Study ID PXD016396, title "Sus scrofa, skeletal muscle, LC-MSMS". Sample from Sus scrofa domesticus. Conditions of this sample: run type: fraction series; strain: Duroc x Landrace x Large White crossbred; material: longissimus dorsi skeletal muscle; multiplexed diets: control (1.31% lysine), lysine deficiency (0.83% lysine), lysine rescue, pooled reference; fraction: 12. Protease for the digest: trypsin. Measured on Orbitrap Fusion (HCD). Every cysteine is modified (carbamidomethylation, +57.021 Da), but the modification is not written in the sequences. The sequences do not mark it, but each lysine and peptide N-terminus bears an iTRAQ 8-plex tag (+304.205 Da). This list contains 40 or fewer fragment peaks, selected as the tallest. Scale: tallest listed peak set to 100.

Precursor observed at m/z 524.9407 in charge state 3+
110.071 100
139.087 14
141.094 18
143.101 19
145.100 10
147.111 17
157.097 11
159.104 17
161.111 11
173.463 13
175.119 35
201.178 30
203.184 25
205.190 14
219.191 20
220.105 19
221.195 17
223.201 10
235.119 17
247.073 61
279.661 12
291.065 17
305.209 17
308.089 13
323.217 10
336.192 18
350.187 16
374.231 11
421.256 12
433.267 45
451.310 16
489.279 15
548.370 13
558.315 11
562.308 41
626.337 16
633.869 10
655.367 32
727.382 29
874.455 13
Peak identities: 175.119: y1; 489.279: y4; 626.337: y5; 727.382: y6; 874.455: y7; 433.267: b1; 562.308: b2; 350.187: b3++; 110.071: imm(H)
Peptide: QEHFTHNTVR
Confidence in the match: 99%
Other candidates: none close
Mods: only the fixed ones
Elemental formula: C61[13C]7H105N22[15N]O20
Calculated mass: 1571.8111 Da
Error: -6.9 ppm
Explained intensity: 37%
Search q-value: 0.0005
Observed mass: 1571.800 Da
Specificity: one end was not made by the enzyme